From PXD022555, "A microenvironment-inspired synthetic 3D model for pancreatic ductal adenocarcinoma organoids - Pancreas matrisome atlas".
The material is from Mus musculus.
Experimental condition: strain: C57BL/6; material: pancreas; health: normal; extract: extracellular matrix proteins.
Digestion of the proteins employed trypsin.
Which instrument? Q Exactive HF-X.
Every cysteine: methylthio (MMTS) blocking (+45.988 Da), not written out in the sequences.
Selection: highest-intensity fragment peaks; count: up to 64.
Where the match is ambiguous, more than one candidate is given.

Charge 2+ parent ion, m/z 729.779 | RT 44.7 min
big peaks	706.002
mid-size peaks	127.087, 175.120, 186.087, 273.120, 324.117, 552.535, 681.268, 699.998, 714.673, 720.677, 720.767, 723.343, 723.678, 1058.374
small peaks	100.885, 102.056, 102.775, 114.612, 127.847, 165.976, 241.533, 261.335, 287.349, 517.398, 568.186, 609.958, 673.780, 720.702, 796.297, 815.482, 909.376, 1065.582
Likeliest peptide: QSGQCLDIDECR, secure, 99%
PTMs: only the fixed ones
Molecular formula: C54H91N17O22S4
Intensity explained: 27%
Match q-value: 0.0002
Source protein: Fibulin-5 (Fbln5, Q9WVH9)
Residues: 36-47
Taxon: Mus musculus
Measured neutral mass: 1457.543 Da
Order taken from the database: Q1-G3, D9-E10
Peak labels:
immonium E 102.06
y1 175.12
b3 273.12
y2 324.12
y4 568.19
y5 681.27
precursor-H2O++ 720.77
y6 796.30
y7 909.38
y8 1058.37